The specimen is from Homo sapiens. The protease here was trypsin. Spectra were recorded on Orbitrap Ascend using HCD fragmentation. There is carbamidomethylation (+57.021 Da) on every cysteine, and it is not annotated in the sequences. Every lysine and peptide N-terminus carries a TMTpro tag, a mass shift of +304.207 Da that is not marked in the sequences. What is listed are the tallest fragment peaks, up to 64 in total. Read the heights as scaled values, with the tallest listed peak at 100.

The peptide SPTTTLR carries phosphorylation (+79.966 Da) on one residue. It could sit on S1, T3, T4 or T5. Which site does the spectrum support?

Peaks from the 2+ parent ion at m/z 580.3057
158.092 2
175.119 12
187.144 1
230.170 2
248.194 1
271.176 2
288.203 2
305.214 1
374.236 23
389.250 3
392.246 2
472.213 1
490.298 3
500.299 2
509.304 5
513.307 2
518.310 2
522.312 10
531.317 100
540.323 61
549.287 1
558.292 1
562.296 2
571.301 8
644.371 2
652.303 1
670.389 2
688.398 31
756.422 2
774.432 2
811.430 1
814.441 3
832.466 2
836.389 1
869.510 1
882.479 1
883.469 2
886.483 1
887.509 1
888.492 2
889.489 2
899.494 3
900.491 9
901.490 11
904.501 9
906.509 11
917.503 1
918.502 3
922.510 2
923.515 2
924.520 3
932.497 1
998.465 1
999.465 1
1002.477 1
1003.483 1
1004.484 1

So it is S1: S[Phospho]PTTTLR. b1 at 472.213 and y6 at 688.398 can be matched with the modification on S1, but not with it on T3. Supporting ion data: b1 at 472.213, y4 at 490.298 and y6 at 688.398. Fit: S1, not T4. y3 at 389.250, y4 at 490.298 and y6 at 688.398 will fit S1 but will not fit T5.

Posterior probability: 0.99
Explained peaks: 175.12 y1; 288.20 y2; 389.25 y3; 490.30 y4; 688.40 y6; 472.21 b1; 158.09 y1-NH3; 271.18 y2-NH3; 670.39 y6-H2O; 652.30 b3-H2O; 774.43 b5-H3PO4; 887.51 b6-H3PO4; 531.32 precursor-H3PO4^2; 571.30 precursor-H2O^2; 305.21 whole tag